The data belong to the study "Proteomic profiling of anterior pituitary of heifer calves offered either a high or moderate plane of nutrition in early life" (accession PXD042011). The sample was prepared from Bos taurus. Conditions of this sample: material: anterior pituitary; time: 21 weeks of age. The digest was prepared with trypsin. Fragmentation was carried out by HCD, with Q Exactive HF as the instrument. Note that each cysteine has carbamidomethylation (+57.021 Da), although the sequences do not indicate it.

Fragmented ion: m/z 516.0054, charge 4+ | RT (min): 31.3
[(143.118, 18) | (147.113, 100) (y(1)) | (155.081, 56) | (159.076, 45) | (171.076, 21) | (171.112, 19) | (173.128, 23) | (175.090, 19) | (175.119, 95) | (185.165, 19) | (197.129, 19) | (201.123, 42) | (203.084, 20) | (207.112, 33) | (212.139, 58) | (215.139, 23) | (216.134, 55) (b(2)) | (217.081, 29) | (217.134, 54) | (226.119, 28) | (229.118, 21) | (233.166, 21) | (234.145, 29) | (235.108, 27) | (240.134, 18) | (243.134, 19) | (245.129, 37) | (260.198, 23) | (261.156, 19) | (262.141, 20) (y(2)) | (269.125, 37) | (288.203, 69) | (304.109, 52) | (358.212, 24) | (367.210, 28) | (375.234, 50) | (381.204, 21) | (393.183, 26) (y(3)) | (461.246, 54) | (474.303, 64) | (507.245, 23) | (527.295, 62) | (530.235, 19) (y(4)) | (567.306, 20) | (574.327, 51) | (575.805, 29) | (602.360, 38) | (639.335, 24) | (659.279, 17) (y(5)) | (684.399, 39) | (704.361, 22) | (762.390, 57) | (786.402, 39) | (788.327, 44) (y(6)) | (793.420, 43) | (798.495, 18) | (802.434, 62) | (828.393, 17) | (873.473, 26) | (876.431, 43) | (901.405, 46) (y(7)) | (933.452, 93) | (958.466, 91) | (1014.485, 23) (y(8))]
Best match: SKTDQDKPFILEEHMDK, probability 90%
Intensity explained: 15% | Cleavages seen: 9 of 16 | Protein: 3-hydroxyisobutyryl-CoA hydrolase, mitochondrial (HIBCH, Q2HJ73) | Protein's organism: Bos taurus | Neutral mass: 2059.992 Da | Order not shown by the fragments: S1-K2, T3-F9